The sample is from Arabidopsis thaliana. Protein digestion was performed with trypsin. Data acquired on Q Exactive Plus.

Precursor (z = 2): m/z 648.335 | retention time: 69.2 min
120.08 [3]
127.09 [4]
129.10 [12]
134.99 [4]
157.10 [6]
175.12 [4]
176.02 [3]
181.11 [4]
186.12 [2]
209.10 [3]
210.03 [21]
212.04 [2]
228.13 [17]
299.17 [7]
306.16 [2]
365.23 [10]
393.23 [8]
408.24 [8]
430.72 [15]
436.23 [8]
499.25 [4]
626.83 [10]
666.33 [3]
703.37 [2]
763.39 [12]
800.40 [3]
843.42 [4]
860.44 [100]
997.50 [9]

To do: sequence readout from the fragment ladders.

The precursor has m/z 648.335 and charge 2+, which gives a neutral mass of 1294.655 Da.

y ions: C-terminus first, starting mass water plus a proton (19.018):
y1 175.12: +156.10 = R
y? 666.33: +491.21 = a gap (residues unknown)
y? 763.39: +97.06 = P
y? 860.44: +97.05 = P
y? 997.50: +137.06 = H
From the end of the y ladder to the whole peptide (MH+): 298.16 = a gap (residues unknown)

For the b series, read from the N-terminus and start from a proton (1.007):
b? 157.10: +156.09 = a gap that could be R, or G + V
b? 228.13: +71.03 = A
b? 299.17: +71.04 = A
b? 436.23: +137.06 = H

Combined: {156.09}AAHPP{491.21}R. These steps give only the mass of each gap.

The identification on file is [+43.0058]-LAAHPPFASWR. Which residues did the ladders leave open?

- [+43.0058]-L: calculated 156.090, observed 156.09
- FASW: calculated 491.217, observed 491.21
Total: 1294.657 Da calculated, 1294.655 Da from the precursor.

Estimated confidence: 0.85
Matched peaks: 120.08 [F immonium] | 129.10 [a1] | 157.10 [b1] | 175.12 [y1] | 181.11 [AH-CO internal] | 209.10 [AH internal] | 228.13 [b2] | 299.17 [b3] | 408.24 [a4] | 430.72 [y7 2+] | 436.23 [b4] | 499.25 [y8 2+] | 666.33 [y5] | 763.39 [y6] | 843.42 [y7-NH3] | 860.44 [y7] | 997.50 [y8]